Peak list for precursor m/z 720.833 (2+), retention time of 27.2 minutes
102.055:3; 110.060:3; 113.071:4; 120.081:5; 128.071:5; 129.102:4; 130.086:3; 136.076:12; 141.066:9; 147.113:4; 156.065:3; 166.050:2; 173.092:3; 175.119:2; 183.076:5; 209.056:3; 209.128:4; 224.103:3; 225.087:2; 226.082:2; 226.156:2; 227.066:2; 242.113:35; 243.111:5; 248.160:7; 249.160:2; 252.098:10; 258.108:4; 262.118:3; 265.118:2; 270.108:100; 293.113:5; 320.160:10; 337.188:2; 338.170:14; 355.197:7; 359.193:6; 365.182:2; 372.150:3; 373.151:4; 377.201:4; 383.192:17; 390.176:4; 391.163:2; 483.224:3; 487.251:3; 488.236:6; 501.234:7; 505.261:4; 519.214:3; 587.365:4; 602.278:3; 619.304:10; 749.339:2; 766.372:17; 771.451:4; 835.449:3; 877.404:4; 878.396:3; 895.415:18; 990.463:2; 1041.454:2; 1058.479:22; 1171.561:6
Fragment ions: 102.055 -> imm(E), 120.081 -> imm(F), 128.071 -> a1, 129.102 -> y1-H2O, 130.086 -> y1-NH3, 136.076 -> imm(Y), 147.113 -> y1, 156.065 -> b1, 242.113 -> a2, 243.111 -> NQ internal, 248.160 -> y2, 252.098 -> b2-H2O, 258.108 -> QE internal, 262.118 -> FN internal, 265.118 -> YE-CO internal, 270.108 -> b2, 293.113 -> YE internal, 355.197 -> a3, 359.193 -> y3-H2O, 365.182 -> b3-H2O, 372.150 -> NQE internal, 373.151 -> EFN-H2O internal, 377.201 -> y3, 383.192 -> b3, 390.176 -> FNQ internal, 391.163 -> EFN internal, 487.251 -> y4-H2O, 488.236 -> y4-NH3, 505.261 -> y4, 602.278 -> y5-NH3, 619.304 -> y5, 749.339 -> y6-NH3, 766.372 -> y6, 877.404 -> y7-H2O, 878.396 -> y7-NH3, 895.415 -> y7, 1041.454 -> y8-NH3, 1058.479 -> y8, 1171.561 -> y9
Plausible peptides:
- (+26.02)-ENIYEFNQETK - 90%
Modifications: an acetaldehyde adduct on the N-terminus | Calculated monoisotopic mass: 1439.6569 Da | Explained intensity: 78% | Cleavages seen: 10 of 10 | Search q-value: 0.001 | Protein: Larval serum protein 1 beta chain (Lsp1beta, P11996) | Protein positions: 247-257 | Neutral mass: 1439.651 Da

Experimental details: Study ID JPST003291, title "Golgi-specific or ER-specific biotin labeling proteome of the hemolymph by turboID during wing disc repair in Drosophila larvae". In terms of species, the sample is from Drosophila melanogaster. Proteins were cut into peptides with trypsin. Acquisition: HCD on Q Exactive.